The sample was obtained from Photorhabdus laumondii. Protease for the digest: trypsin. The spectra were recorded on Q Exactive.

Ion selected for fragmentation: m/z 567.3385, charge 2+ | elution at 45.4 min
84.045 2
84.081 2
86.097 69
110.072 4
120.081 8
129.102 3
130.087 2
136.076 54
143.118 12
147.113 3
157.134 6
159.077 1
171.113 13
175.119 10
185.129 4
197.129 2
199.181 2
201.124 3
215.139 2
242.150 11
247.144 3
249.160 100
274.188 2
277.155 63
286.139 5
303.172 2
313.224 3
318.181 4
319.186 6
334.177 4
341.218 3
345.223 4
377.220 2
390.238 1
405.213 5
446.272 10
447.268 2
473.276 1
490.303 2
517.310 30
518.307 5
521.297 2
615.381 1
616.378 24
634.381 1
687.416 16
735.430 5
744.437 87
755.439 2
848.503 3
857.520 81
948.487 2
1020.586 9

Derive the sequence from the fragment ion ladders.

For the precursor at m/z 567.3385 in charge state 2+, the neutral mass is 1132.662 Da.

Here is the y series, read from the C-terminus and starting from water plus a proton (19.018):
y1 175.119: +156.101 = R
y2 274.188: +99.069 = V
y3 345.223: +71.035 = A
y4 446.272: +101.049 = T
y5 517.310: +71.038 = A
y6 616.378: +99.068 = V
y7 687.416: +71.038 = A
y8 744.437: +57.021 = G
y9 857.520: +113.083 = L/I
y10 1020.586: +163.066 = Y
From the last y ion to the whole peptide (MH+): 113.08 = L/I

b-ion series, N-terminus onward, starting at 1.007 (a proton):
b2 277.155: +276.148 = a gap that may be L/I + Y (this step gives no order)
b3 390.238: +113.083 = L/I

The peptide LYLGAVATAVR is the match, with a theoretical mass of 1132.660 Da. The masses do not tell L from I, so that choice is not read from the ladders.

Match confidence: 0.99
Marked peaks:
249.16  a2
744.44  y8
857.52  y9
86.10  L/I immonium
277.16  b2
136.08  Y immonium
517.31  y5
616.38  y6
687.42  y7
171.11  LG internal
143.12  LG-28 internal
242.15  LGA internal
446.27  y4
175.12  y1
1020.59  y10
518.31  y5 isotope
405.21  YLGA internal
334.18  YLG internal
345.22  y3
341.22  LGAV internal
274.19  y2
447.27  y4 isotope
390.24  b3